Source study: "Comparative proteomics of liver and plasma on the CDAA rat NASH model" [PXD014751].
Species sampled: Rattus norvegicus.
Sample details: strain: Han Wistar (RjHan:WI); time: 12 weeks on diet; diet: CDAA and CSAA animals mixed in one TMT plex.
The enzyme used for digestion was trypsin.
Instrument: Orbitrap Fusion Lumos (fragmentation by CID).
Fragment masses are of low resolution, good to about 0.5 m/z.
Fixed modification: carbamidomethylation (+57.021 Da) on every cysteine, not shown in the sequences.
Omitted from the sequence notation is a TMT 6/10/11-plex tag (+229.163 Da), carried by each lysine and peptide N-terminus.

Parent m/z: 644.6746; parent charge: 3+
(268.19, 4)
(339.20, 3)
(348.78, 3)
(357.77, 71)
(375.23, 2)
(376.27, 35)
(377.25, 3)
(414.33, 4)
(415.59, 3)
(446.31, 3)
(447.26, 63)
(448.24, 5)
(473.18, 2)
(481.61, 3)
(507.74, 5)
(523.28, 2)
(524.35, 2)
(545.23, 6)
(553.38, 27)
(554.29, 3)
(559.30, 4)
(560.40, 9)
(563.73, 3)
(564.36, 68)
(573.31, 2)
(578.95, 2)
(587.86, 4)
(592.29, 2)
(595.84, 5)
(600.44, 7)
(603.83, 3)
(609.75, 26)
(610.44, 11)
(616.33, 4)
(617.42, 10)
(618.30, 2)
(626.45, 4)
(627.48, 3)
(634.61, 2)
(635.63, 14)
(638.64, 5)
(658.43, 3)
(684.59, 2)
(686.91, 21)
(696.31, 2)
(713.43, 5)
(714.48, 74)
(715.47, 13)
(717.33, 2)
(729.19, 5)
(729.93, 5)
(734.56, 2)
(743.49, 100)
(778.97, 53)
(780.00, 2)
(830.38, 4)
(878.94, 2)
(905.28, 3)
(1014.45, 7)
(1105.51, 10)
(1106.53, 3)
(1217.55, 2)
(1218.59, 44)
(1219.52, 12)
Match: DQDEIDCLPGLAK, probability 99%
Modifications: only the fixed ones
Molecular formula: C77[13C]8H140N18[15N]2O28S
Calculated mass: 1931.0076 Da
Share of listed intensity explained: 73%
Cleavage: one end was not made by the enzyme
Residues whose order the peaks leave open: D1-E4, D6-C7
Labelled peaks: 376.27 -> y1+, 447.26 -> y2+, 560.40 -> y3+, 617.42 -> y4+, 714.48 -> y5+, 357.77 -> y5++, 414.33 -> y6++, 717.33 -> b4+, 830.38 -> b5+, 1105.51 -> b7+, 553.38 -> b7++, 1218.59 -> b8+, 609.75 -> b8++, 658.43 -> b9++, 686.91 -> b10++, 743.49 -> b11++, 778.97 -> b12++, 377.25 -> y1+ isotope, 448.24 -> y2+ isotope, 618.30 -> y4+ isotope, 715.47 -> y5+ isotope, 1106.53 -> b7+ isotope, 1219.52 -> b8+ isotope